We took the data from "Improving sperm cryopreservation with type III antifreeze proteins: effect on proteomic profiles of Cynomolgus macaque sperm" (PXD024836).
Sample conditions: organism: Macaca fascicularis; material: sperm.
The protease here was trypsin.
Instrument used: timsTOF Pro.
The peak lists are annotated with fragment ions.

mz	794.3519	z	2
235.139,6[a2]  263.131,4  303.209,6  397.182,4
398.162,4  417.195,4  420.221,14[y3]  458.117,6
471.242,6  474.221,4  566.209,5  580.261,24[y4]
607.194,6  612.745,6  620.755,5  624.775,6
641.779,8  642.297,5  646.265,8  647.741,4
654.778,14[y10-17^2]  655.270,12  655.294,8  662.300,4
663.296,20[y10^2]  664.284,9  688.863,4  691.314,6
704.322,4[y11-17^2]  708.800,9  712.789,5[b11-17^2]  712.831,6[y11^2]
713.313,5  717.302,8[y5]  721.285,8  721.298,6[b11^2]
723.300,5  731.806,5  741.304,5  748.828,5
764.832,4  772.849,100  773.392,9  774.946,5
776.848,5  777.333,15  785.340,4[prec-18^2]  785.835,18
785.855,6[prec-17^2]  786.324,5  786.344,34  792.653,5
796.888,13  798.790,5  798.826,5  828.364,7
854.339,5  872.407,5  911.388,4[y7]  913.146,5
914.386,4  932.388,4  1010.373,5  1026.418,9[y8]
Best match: YVQK[+43.0058]DGHHC[+57.0215]C[+57.0215]LK, probability 0.75 / [+43.0058]-YVQKDGHHC[+57.0215]C[+57.0215]LK, probability 0.10
The peaks do not settle the modification site.
Precursor neutral mass: 1586.689 Da